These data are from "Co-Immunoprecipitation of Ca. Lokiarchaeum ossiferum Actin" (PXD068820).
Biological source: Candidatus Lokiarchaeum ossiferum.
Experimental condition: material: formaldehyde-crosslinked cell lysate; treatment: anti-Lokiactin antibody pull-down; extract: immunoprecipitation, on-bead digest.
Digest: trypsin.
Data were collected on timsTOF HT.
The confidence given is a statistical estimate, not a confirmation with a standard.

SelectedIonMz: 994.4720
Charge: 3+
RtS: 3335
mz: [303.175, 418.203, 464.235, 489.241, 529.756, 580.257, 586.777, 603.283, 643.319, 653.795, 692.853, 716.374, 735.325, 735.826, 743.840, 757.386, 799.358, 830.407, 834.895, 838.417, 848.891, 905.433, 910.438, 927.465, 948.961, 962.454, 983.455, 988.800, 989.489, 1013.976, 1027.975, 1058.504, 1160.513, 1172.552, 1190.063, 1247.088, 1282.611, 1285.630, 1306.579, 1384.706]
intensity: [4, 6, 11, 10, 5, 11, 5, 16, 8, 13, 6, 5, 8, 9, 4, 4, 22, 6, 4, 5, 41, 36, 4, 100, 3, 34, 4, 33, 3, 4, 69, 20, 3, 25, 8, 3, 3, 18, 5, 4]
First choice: none found
Neutral mass: 2980.394 Da